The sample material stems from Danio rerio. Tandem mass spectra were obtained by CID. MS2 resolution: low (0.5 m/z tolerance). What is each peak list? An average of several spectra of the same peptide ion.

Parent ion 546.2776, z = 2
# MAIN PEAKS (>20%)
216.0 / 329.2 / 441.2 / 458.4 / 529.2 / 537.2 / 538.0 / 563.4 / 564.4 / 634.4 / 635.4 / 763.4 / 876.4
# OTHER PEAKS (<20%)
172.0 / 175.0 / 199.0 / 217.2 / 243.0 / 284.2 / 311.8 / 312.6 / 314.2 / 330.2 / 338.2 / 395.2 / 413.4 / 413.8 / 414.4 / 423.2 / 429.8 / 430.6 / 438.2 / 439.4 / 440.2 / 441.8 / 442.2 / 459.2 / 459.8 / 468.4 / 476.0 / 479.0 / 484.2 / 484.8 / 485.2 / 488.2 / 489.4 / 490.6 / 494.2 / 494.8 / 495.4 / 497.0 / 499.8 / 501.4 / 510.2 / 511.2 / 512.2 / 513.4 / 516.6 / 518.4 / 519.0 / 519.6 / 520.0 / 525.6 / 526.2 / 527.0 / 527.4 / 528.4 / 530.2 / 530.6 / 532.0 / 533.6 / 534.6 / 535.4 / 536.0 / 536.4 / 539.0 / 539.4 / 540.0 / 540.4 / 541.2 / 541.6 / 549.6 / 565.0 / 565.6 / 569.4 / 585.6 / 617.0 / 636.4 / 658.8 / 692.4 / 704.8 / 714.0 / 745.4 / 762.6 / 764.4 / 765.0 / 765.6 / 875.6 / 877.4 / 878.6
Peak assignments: 175.0 = y1 +R; 338.2 = y2 +Y; 563.4 = y4 +PQ; 634.4 = y5 +A; 763.4 = y6 +E; 876.4 = y7 +L; 216.0 = b2 +TN; 329.2 = b3 +L; 458.4 = b4 +E; 529.2 = b5 +A; 745.4 = y6-H2O; 199.0 = b2-NH3; 440.2 = b4-H2O; 441.2 = b4-NH3; 511.2 = b5-H2O; 512.2 = b5-NH3; 537.2 = precursor-H2O++; 459.2 = b4 isotope; 530.2 = b5 isotope; 564.4 = y4 isotope; 635.4 = y5 isotope; 764.4 = y6 isotope; 877.4 = y7 isotope
Best hit: TNLEAPQYR
Assignment confidence: 99%
Modifications: none | Elemental formula: C47H74N14O16 | Calculated monoisotopic mass: 1090.5407 Da | Backbone bonds with an ion: 6 of 8